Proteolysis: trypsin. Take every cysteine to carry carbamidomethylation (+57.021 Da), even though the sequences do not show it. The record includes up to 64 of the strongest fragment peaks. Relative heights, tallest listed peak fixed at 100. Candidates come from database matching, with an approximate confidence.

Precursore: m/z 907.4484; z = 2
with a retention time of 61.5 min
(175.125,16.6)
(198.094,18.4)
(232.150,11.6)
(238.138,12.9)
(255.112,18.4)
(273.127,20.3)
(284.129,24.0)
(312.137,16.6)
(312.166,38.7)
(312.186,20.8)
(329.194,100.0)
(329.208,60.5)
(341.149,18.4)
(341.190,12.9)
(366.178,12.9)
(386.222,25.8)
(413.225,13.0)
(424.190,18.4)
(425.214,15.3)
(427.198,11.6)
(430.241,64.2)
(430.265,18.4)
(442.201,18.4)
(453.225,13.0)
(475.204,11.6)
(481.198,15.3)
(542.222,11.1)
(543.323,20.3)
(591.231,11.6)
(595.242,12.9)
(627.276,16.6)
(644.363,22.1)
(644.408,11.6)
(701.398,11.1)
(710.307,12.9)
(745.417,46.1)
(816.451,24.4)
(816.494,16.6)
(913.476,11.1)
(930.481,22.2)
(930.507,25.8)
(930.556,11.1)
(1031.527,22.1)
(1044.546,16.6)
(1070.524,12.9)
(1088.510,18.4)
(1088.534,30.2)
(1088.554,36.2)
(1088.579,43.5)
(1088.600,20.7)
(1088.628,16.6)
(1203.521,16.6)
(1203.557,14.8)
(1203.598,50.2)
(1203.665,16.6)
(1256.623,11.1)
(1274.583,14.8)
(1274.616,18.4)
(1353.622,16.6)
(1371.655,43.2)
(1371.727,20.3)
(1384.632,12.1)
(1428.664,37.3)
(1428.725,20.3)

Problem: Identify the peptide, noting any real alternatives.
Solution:
* IGGGTGPADGTNATTITPGR | almost certain

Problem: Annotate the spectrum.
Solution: 312.166 (y3-NH3), 329.194 (y3), 425.214 (b6-H2O), 430.241 (y4), 543.323 (y5), 644.363 (y6), 745.417 (y7), 816.451 (y8), 913.476 (y9-NH3), 930.507 (y9), 1088.579 (y11), 1203.598 (y12), 1256.623 (y13-H2O), 1274.616 (y13), 1428.725 (y15)

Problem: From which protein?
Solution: Urease subunit beta (ureB, P69996, Helicobacter pylori), residues 157 to 176.

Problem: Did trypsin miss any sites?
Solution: No.

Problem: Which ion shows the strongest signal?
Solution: Peak m/z 329.194 -> y3: the last 3 residues (PGR), charge 1+.